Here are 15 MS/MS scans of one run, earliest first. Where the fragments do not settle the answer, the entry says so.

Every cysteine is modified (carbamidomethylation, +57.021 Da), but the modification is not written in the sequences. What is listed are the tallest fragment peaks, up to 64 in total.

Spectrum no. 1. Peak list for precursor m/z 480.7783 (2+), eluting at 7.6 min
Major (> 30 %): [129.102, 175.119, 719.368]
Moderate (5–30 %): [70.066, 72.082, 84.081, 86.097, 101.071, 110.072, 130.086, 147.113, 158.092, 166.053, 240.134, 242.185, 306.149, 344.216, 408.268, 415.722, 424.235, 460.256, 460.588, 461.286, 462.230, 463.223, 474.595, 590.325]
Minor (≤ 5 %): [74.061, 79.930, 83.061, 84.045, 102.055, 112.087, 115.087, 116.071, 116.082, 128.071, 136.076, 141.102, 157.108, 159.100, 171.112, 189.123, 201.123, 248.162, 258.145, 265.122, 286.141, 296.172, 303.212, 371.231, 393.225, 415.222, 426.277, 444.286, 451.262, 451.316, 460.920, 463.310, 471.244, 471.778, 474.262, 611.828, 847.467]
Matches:
  LKEEASKR, near certain
Formula: C40H73N13O14
Calculated mass: 959.5400 Da
Mass error: +2.1 ppm
Bonds covered: 6 of 7
Protein match: Structural maintenance of chromosomes protein 1A (SMC1A, Q14683)
Location: 378-385
Stretches of unproven order: A5-S6
Peak annotations:
| m/z | ion |
|---|---|
| 84.045 | imm. E-H2O |
| 84.081 | imm. K-NH3 |
| 86.097 | imm. L/I |
| 102.055 | imm. E |
| 112.087 | imm. R-NH3 |
| 157.108 | y1-H2O |
| 158.092 | y1-NH3 |
| 175.119 | y1 |
| 242.185 | b2 |
| 303.212 | y2 |
| 371.231 | b3 |
| 415.222 | y7-H2O²⁺ |
| 415.722 | y7-NH3²⁺ |
| 424.235 | y7²⁺ |
| 461.286 | y4 |
| 471.778 | precursor-H2O²⁺ |
| 590.325 | y5 |
| 719.368 | y6 |
| 847.467 | y7 |

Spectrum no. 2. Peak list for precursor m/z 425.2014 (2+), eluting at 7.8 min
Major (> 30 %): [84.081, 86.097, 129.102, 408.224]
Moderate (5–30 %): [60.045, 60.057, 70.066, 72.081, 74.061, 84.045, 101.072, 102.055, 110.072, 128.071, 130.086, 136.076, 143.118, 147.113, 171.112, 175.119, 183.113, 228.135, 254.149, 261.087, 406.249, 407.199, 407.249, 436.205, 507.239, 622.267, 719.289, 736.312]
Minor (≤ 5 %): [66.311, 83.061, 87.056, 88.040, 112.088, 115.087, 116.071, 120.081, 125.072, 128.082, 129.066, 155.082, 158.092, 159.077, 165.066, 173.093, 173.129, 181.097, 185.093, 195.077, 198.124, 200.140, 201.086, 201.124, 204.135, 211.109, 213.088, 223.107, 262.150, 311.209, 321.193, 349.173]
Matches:
  LNDASSDK, near certain
Formula: C33H56N10O16
Calculated mass: 848.3876 Da
Mass error: +0.8 ppm
Bonds covered: 6 of 7
Protein match: Lymphocyte antigen 75 (LY75, O60449)
Location: 492-499
Stretches of unproven order: S6-D7
Peak annotations:
| m/z | ion |
|---|---|
| 60.045 | imm. S |
| 84.081 | imm. K-NH3 |
| 86.097 | imm. L/I |
| 87.056 | imm. N |
| 88.040 | imm. D |
| 129.102 | y1-H2O |
| 130.086 | y1-NH3 |
| 147.113 | y1 |
| 200.140 | a2 |
| 211.109 | b2-NH3 |
| 228.135 | b2 |
| 349.173 | y3 |
| 436.205 | y4 |
| 507.239 | y5 |
| 622.267 | y6 |
| 719.289 | y7-NH3 |
| 736.312 | y7 |

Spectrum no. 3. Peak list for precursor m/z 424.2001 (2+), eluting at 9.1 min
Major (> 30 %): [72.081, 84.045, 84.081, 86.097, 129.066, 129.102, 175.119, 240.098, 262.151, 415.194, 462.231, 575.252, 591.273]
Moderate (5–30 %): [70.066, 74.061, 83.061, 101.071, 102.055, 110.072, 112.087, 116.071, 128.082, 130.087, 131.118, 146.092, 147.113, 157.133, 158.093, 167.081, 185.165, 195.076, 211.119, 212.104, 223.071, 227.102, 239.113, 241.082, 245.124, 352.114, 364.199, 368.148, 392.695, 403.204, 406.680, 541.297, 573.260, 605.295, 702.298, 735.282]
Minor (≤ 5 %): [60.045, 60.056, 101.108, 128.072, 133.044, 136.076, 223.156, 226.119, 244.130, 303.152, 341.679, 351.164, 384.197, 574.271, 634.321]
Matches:
  QQEGETR, very likely
Formula: C32H54N12O15
Calculated mass: 846.3832 Da
Mass error: +2.9 ppm
Bonds covered: 3 of 6
Protein match: L-lactate dehydrogenase C chain (LDHC, P07864)
Location: 100-106
Stretches of unproven order: G4-T6
Peak annotations:
| m/z | ion |
|---|---|
| 74.061 | imm. T |
| 84.045 | imm. E-H2O |
| 101.071 | a1 |
| 102.055 | imm. E |
| 112.087 | imm. R-NH3 |
| 158.093 | y1-NH3 |
| 175.119 | y1 |
| 239.113 | b2-H2O |
| 240.098 | b2-NH3 |
| 351.164 | y6-H2O²⁺ |
| 415.194 | precursor-H2O²⁺ |
| 462.231 | y4 |
| 573.260 | y5-H2O |
| 591.273 | y5 |
| 702.298 | y6-NH3 |

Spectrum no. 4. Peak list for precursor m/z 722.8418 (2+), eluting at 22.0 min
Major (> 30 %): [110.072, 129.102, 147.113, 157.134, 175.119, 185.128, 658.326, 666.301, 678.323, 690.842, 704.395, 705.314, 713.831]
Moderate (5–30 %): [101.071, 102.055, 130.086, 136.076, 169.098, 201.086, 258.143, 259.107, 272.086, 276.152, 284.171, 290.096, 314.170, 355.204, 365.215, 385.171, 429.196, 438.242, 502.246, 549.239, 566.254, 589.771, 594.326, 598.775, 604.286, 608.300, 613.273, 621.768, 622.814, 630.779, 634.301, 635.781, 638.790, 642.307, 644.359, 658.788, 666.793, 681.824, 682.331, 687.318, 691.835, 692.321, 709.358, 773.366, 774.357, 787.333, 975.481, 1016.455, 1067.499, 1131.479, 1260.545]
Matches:
  LAEDDKDGVM[+15.9949]AHK, near certain
Formula: C59H97N17O23S
Calculated mass: 1443.6664 Da
Mass error: +1.8 ppm
Bonds covered: 10 of 12
Stretches of unproven order: D5-K6, G8-V9
Peak annotations:
| m/z | ion |
|---|---|
| 102.055 | imm. E |
| 110.072 | imm. H |
| 129.102 | y1-H2O |
| 130.086 | y1-NH3 |
| 147.113 | y1 |
| 157.134 | a2 |
| 185.128 | b2 |
| 284.171 | y2 |
| 314.170 | b3 |
| 355.204 | y3 |
| 385.171 | b7-H2O²⁺ |
| 429.196 | b4 |
| 438.242 | y4-CH4SO |
| 502.246 | y4 |
| 566.254 | y10²⁺ |
| 598.775 | y11-CH4SO²⁺ |
| 621.768 | y11-H2O²⁺ |
| 630.779 | y11²⁺ |
| 634.301 | y12-CH4SO²⁺ |
| 658.326 | y6 |
| 666.301 | y12²⁺ |
| 690.842 | precursor-CH4SO²⁺ |
| 709.358 | y7-CH4SO |
| 713.831 | precursor-H2O²⁺ |
| 773.366 | y7 |
| 787.333 | b7 |
| 1260.545 | y11 |

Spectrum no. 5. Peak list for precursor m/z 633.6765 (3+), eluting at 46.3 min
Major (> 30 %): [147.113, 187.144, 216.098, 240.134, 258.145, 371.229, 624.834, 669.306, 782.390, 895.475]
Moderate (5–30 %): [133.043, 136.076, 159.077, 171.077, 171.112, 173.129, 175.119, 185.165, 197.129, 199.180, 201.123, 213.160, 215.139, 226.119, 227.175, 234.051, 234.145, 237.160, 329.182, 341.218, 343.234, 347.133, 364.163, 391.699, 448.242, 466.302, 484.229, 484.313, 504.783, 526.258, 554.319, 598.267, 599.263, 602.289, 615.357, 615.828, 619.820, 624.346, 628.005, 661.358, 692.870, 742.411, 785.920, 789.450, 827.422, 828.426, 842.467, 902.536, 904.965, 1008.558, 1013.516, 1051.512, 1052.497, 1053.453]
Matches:
  TNLSVHEDKNRVPYVK, very likely
Formula: C83H135N25O26
Calculated mass: 1898.0010 Da
Mass error: +3.5 ppm
Bonds covered: 7 of 15
Protein match: Kinesin-1 heavy chain (KIF5B, P33176)
Location: 151-166
Stretches of unproven order: T1-N2, E7-Y14
Peak annotations:
| m/z | ion |
|---|---|
| 136.076 | imm. Y |
| 147.113 | y1 |
| 216.098 | b2 |
| 329.182 | b3 |
| 615.828 | y10-NH3²⁺ |
| 624.346 | y10²⁺ |
| 628.005 | precursor-NH3³⁺ |
| 692.870 | y11²⁺ |
| 742.411 | y12²⁺ |
| 785.920 | y13²⁺ |
| 827.422 | b14²⁺ |
| 842.467 | y14²⁺ |

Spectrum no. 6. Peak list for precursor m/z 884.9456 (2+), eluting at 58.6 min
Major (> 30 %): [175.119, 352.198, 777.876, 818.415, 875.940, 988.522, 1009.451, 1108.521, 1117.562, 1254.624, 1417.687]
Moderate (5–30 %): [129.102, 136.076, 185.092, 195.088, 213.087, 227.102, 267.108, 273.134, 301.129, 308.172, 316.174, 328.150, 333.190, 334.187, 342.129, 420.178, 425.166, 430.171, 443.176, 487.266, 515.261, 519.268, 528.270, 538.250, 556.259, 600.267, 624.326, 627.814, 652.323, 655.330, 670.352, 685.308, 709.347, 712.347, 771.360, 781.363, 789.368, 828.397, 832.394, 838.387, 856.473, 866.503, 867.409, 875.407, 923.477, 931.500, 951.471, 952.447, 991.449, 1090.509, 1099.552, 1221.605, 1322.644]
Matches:
  LTHYHEGLPTTWGTR, near certain
Formula: C80H117N23O23
Calculated mass: 1767.8693 Da
Mass error: +4.2 ppm
Bonds covered: 11 of 14
Protein match: Multifunctional procollagen lysine hydroxylase and glycosyltransferase LH3 (PLOD3, O60568)
Location: 715-729
Stretches of unproven order: P9-T11, G13-T14
Peak annotations:
| m/z | ion |
|---|---|
| 136.076 | imm. Y |
| 175.119 | y1 |
| 267.108 | internal HE |
| 273.134 | internal HY-CO |
| 301.129 | internal HY |
| 333.190 | y3 |
| 334.187 | b3-H2O |
| 352.198 | b3 |
| 430.171 | internal YHE |
| 487.266 | a4 |
| 515.261 | b4 |
| 519.268 | y4 |
| 624.326 | a5 |
| 627.814 | y11²⁺ |
| 652.323 | b5 |
| 709.347 | y12²⁺ |
| 777.876 | y13²⁺ |
| 781.363 | b6 |
| 818.415 | y7 |
| 828.397 | y14²⁺ |
| 838.387 | b7 |
| 875.940 | precursor-H2O²⁺ |
| 923.477 | a8 |
| 931.500 | y8 |
| 951.471 | b8 |
| 988.522 | y9 |
| 1099.552 | y10-H2O |
| 1117.562 | y10 |
| 1254.624 | y11 |
| 1417.687 | y12 |

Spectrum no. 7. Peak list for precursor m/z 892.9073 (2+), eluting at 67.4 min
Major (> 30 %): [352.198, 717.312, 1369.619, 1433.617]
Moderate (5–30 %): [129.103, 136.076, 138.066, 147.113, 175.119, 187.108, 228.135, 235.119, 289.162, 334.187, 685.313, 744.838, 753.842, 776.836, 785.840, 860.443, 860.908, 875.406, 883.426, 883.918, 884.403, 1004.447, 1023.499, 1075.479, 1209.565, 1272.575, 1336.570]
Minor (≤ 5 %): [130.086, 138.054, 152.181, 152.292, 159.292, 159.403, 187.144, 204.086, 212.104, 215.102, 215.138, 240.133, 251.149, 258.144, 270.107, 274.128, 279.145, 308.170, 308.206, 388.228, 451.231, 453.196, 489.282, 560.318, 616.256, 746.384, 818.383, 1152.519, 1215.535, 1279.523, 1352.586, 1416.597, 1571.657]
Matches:
  TLHPGGM[+15.9949]AEGGYFFER, near certain
Formula: C80H113N21O24S
Calculated mass: 1783.7988 Da
Mass error: +0.7 ppm
Bonds covered: 9 of 15
Protein match: Cell migration-inducing and hyaluronan-binding protein (CEMIP, Q8WUJ3)
Location: 167-182
Stretches of unproven order: T1-L2, G5-M7, G11-F13, F14-E15
Peak annotations:
| m/z | ion |
|---|---|
| 136.076 | imm. Y |
| 175.119 | y1 |
| 187.144 | a2 |
| 212.104 | internal PGG |
| 215.138 | b2 |
| 235.119 | internal HP |
| 251.149 | internal LH |
| 334.187 | b3-H2O |
| 352.198 | b3 |
| 451.231 | y3 |
| 685.313 | y13-CH4SO²⁺ |
| 717.312 | y13²⁺ |
| 753.842 | y14-CH4SO²⁺ |
| 776.836 | y14-H2O²⁺ |
| 785.840 | y14²⁺ |
| 818.383 | y6 |
| 860.908 | precursor-CH4SO²⁺ |
| 875.406 | y7 |
| 1004.447 | y8 |
| 1075.479 | y9 |
| 1215.535 | y11-CH4SO |
| 1336.570 | y12 |
| 1369.619 | y13-CH4SO |
| 1416.597 | y13-NH3 |
| 1433.617 | y13 |
Another precursor seems to contribute: DVDSCGEYNWATVGGR, 2+, precursor 893.38. Ions: b2 215.102, y3 289.162, y4 388.228, y6 560.318, y8 860.443, y9 1023.499, y11 1209.565, y14 1571.657

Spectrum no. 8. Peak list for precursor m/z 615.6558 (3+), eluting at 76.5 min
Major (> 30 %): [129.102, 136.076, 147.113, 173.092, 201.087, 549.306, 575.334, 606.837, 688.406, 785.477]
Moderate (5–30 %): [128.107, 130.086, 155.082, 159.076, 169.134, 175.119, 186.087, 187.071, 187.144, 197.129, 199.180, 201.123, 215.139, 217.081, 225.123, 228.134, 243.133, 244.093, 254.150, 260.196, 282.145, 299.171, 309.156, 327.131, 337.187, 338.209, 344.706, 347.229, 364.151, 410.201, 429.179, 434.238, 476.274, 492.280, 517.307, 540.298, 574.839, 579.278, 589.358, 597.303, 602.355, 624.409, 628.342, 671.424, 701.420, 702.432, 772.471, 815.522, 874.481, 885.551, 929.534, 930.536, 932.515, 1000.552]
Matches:
  AEISEFAPPNTPVVM[+15.9949]VK, very likely
Formula: C83H133N19O26S
Calculated mass: 1843.9390 Da
Mass error: +3.6 ppm
Bonds covered: 6 of 16
Protein match: Protocadherin Fat 1 (FAT1, Q14517)
Location: 374-390
Stretches of unproven order: A1-E2, I3-A7, P9-T11, P12-V13, V14-V16
Peak annotations:
| m/z | ion |
|---|---|
| 129.102 | y1-H2O |
| 130.086 | y1-NH3 |
| 147.113 | y1 |
| 173.092 | a2 |
| 201.087 | b2 |
| 309.156 | internal PPN |
| 344.706 | y6²⁺ |
| 364.151 | internal SEF |
| 410.201 | internal PPNT |
| 492.280 | y4 |
| 517.307 | y10-CH4SO²⁺ |
| 540.298 | y10-H2O²⁺ |
| 549.306 | y10²⁺ |
| 624.409 | y6-CH4SO |
| 688.406 | y6 |
| 1000.552 | y9 |

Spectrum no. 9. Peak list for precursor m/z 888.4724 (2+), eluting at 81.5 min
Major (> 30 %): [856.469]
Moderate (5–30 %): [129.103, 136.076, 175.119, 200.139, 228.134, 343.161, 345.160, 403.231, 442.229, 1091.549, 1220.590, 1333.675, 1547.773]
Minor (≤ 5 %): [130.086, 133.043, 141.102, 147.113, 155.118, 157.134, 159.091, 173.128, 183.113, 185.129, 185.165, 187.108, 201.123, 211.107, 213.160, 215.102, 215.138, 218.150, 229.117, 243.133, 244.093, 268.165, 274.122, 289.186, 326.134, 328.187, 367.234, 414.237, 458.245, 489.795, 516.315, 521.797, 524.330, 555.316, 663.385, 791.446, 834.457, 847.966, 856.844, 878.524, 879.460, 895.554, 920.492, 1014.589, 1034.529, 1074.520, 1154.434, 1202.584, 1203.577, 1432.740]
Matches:
  ALCLFEM[+15.9949]PTGVPLRR, very likely
Formula: C78H130N22O21S2
Calculated mass: 1774.9222 Da
Mass error: +4.5 ppm
Bonds covered: 6 of 14
Protein match: Diamine oxidase [copper-containing] (AOC1, P19801)
Location: 415-429
Stretches of unproven order: A1-L2, F5-E6, P8-R14
Peak annotations:
| m/z | ion |
|---|---|
| 133.043 | imm. C(cam) |
| 157.134 | a2 |
| 175.119 | y1 |
| 185.129 | b2 |
| 345.160 | b3 |
| 458.245 | b4 |
| 489.795 | y9-CH4SO²⁺ |
| 521.797 | y9²⁺ |
| 524.330 | y4-NH3 |
| 856.469 | precursor-CH4SO²⁺ |
| 878.524 | y8-NH3 |
| 879.460 | precursor-H2O²⁺ |
| 895.554 | y8 |

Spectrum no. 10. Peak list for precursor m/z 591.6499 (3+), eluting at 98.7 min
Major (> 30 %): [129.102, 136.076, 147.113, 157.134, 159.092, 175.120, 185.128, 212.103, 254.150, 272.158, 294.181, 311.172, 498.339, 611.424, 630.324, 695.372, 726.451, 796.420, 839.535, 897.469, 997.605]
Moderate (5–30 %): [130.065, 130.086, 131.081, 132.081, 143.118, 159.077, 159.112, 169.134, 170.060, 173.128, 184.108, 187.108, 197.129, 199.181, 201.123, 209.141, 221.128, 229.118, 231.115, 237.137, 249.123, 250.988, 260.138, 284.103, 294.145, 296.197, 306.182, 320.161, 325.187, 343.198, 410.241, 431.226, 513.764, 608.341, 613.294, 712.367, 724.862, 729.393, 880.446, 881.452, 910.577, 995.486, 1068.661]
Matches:
  NPVVYGVFTTSSNIFK, near certain
Formula: C83H125N19O24
Calculated mass: 1771.9145 Da
Mass error: +7.5 ppm
Bonds covered: 11 of 15
Protein match: Semaphorin-3A (SEMA3A, Q14563)
Location: 321-336
Stretches of unproven order: N1-P2, Y5-G6, S12-I14
Peak annotations:
| m/z | ion |
|---|---|
| 129.102 | y1-H2O |
| 130.086 | y1-NH3 |
| 136.076 | imm. Y |
| 147.113 | y1 |
| 184.108 | a2 |
| 212.103 | b2 |
| 294.145 | b3-NH3 |
| 294.181 | y2 |
| 296.197 | internal PVV |
| 311.172 | b3 |
| 320.161 | internal VYG |
| 410.241 | b4 |
| 513.764 | y9-H2O²⁺ |
| 608.341 | y5 |
| 613.294 | b6-NH3 |
| 630.324 | b6 |
| 695.372 | y6 |
| 712.367 | b7-NH3 |
| 729.393 | b7 |
| 796.420 | y7 |
| 880.446 | y8-NH3 |
| 897.469 | y8 |

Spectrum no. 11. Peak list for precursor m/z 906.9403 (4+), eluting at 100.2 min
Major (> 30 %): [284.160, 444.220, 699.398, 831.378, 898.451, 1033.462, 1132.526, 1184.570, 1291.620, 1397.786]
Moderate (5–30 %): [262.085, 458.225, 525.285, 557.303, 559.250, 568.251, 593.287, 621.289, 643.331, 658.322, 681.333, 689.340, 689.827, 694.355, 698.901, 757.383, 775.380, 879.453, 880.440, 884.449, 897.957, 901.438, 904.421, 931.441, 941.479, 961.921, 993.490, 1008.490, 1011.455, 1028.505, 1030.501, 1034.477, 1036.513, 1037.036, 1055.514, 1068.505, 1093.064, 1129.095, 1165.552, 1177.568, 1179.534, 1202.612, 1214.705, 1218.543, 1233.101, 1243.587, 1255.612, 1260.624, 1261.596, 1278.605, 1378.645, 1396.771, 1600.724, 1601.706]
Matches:
  ITQDYPQFGEVVLLVNM[+15.9949]PADSPADEGQHLPDGR, very likely
Formula: C158H242N42O54S
Calculated mass: 3623.7202 Da
Mass error: +3.3 ppm
Bonds covered: 14 of 32
Protein match: Extracellular matrix organizing protein FRAS1 (FRAS1, Q86XX4)
Location: 1369-1401
Stretches of unproven order: I1-D4, P6-E10, V12-L14, N16-M17, P18-D20, P22-D24, G26-Q27, P30-R33
Peak annotations:
| m/z | ion |
|---|---|
| 444.220 | y4 |
| 458.225 | b4 |
| 557.303 | y5 |
| 559.250 | internal PQFGE |
| 621.289 | b5 |
| 658.322 | internal PQFGEV |
| 689.827 | y13²⁺ |
| 694.355 | y6 |
| 831.378 | y16²⁺ |
| 879.453 | y8 |
| 961.921 | y18²⁺ |
| 1008.490 | y9 |
| 1011.455 | y19²⁺ |
| 1033.462 | b9-NH3 |
| 1165.552 | y22-NH3²⁺ |
| 1179.534 | b10 |
| 1278.605 | b11 |
| 1291.620 | y12 |
| 1378.645 | y13 |

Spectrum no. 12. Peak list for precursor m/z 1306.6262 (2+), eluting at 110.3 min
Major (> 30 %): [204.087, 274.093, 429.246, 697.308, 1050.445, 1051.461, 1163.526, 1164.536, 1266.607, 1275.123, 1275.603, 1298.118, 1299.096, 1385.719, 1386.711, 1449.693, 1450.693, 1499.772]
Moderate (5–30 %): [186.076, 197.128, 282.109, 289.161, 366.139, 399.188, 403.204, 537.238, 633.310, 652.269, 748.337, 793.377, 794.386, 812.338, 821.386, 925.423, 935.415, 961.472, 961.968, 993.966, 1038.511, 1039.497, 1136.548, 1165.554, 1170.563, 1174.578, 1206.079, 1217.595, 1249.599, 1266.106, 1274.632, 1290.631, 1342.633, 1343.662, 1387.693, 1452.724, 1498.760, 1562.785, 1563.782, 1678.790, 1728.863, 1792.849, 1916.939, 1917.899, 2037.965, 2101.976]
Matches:
  DSPVIDGHNDLPWQLLDM[+15.9949]FNNR, near certain
Formula: C114H170N32O37S
Calculated mass: 2611.2125 Da
Mass error: +9.7 ppm
Bonds covered: 11 of 21
Protein match: Dipeptidase 1 (DPEP1, P16444)
Location: 29-50
Stretches of unproven order: D1-V4, I5-H8, P12-Q14, M18-F19, N21-R22
Peak annotations:
| m/z | ion |
|---|---|
| 282.109 | b3-H2O |
| 289.161 | y2 |
| 399.188 | b4 |
| 403.204 | y3 |
| 633.310 | y5-CH4SO |
| 697.308 | y5 |
| 748.337 | y6-CH4SO |
| 812.338 | y6 |
| 821.386 | b8 |
| 925.423 | y7 |
| 935.415 | b9 |
| 1038.511 | y8 |
| 1050.445 | b10 |
| 1163.526 | b11 |
| 1164.536 | b11 M+1 |
| 1298.118 | precursor-NH3²⁺ |
| 1449.693 | y11 |
| 1450.693 | y11 M+1 |
| 1562.785 | y12 |
| 1563.782 | y12 M+1 |

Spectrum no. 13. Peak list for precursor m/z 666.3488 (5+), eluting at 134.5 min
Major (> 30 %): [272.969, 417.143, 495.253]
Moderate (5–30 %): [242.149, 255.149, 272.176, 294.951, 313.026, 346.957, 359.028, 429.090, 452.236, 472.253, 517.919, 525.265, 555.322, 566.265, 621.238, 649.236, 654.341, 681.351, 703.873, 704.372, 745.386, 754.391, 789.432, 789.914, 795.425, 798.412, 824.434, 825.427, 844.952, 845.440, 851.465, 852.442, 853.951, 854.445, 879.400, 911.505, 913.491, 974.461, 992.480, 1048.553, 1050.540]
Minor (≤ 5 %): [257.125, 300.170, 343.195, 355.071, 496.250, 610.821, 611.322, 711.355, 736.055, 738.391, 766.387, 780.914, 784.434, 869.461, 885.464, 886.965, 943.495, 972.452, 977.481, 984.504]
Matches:
  FTVAM[+15.9949]SPELIQQFLQATVSGLHETQPPSVR, very likely
Formula: C148H235N39O46S
Calculated mass: 3326.6969 Da
Mass error: +3.2 ppm
Bonds covered: 13 of 29
Protein match: Importin-9 (IPO9, Q96P70)
Location: 505-534
Stretches of unproven order: F1-M5, S6-E8, I10-L14, G20-L21, T24-Q25, P26-R30
Peak annotations:
| m/z | ion |
|---|---|
| 555.322 | y5 |
| 566.265 | b5 |
| 610.821 | y11²⁺ |
| 611.322 | y11²⁺ M+1 |
| 654.341 | y12²⁺ |
| 703.873 | y13²⁺ |
| 704.372 | y13²⁺ M+1 |
| 745.386 | y14-H2O²⁺ |
| 754.391 | y14²⁺ |
| 780.914 | y15-H2O²⁺ |
| 784.434 | y7 |
| 789.914 | y15²⁺ |
| 844.952 | y16-H2O²⁺ |
| 845.440 | y16-NH3²⁺ |
| 853.951 | y16²⁺ |
| 854.445 | y16²⁺ M+1 |
| 879.400 | b8 |
| 913.491 | y8 |
| 974.461 | b9-H2O |
| 992.480 | b9 |
| 1050.540 | y9 |

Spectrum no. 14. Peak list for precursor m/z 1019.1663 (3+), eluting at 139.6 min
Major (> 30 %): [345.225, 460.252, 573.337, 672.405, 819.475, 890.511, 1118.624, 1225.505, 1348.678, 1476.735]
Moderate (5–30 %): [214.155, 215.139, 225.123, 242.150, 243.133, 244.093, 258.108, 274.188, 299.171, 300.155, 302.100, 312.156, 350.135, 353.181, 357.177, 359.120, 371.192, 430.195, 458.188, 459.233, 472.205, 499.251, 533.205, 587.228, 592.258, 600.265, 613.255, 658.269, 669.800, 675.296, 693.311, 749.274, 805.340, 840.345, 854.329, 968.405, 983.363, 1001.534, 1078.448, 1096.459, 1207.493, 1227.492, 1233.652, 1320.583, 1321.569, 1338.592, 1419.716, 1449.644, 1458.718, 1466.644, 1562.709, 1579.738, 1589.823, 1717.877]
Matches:
  EISFDTM[+15.9949]QQELQIGADDVEAFVIDAVR, near certain
Formula: C132H207N33O48S
Calculated mass: 3054.4492 Da
Mass error: +9.1 ppm
Bonds covered: 21 of 26
Protein match: Eukaryotic translation initiation factor 3 subunit M (EIF3M, Q7L2H7)
Location: 291-317
Stretches of unproven order: E1-I2, S3-D5, V18-E19, V26-R27
Peak annotations:
| m/z | ion |
|---|---|
| 214.155 | internal LQ-CO |
| 215.139 | a2 |
| 225.123 | b2-H2O |
| 242.150 | internal LQ |
| 243.133 | b2 |
| 244.093 | internal GAD |
| 258.108 | internal QE |
| 274.188 | y2 |
| 299.171 | internal QIG |
| 300.155 | internal VEA |
| 302.100 | internal ADD |
| 312.156 | b3-H2O |
| 345.225 | y3 |
| 350.135 | internal SFD |
| 353.181 | internal QEL-H2O |
| 357.177 | internal IGAD |
| 359.120 | internal GADD |
| 371.192 | internal QEL |
| 460.252 | y4 |
| 499.251 | internal QQEL |
| 533.205 | internal M[+15.9949]QQE |
| 573.337 | y5 |
| 592.258 | b5 |
| 672.405 | y6 |
| 675.296 | b6-H2O |
| 693.311 | b6 |
| 819.475 | y7 |
| 840.345 | b7 |
| 890.511 | y8 |
| 968.405 | b8 |
| 1001.534 | y9-H2O |
| 1078.448 | b9-H2O |
| 1096.459 | b9 |
| 1118.624 | y10 |
| 1207.493 | b10-H2O |
| 1225.505 | b10 |
| 1233.652 | y11 |
| 1320.583 | b11-H2O |
| 1321.569 | b11-NH3 |
| 1338.592 | b11 |
| 1348.678 | y12 |
| 1419.716 | y13 |
| 1458.718 | y14-H2O |
| 1466.644 | b12 |
| 1476.735 | y14 |
| 1562.709 | b13-NH3 |
| 1579.738 | b13 |
| 1589.823 | y15 |
| 1717.877 | y16 |

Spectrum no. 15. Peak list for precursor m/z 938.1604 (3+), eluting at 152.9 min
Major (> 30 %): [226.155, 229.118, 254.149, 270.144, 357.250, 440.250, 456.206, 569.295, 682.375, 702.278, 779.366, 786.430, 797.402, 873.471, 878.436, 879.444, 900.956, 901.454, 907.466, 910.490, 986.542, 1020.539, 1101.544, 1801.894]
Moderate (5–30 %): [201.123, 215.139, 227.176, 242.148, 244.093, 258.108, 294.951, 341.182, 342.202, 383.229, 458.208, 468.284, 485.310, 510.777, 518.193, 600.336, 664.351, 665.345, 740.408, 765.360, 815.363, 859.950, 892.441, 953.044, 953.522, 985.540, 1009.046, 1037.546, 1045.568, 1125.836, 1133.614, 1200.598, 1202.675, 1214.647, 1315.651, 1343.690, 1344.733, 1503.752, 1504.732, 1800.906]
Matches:
  SHINPTGTVLLQLENTM[+15.9949]QMSLKDLL, long shot
  SHINPTGTVLLQLENTMQM[+15.9949]SLKDLL, long shot
Localization is not certain.
Peak annotations (first sequence):
| m/z | ion |
|---|---|
| 227.176 | y2-H2O |
| 342.202 | y3-H2O |
| 510.777 | b10²⁺ |
| 859.950 | b16²⁺ |
| 907.466 | b9 |
| 953.522 | y16²⁺ |
| 1020.539 | b10 |
| 1133.614 | b11 |

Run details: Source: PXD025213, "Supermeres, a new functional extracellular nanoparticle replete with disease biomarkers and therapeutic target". The sample originates from Homo sapiens. The protein sample was treated with trypsin for digestion. Setup: Q Exactive Plus, HCD.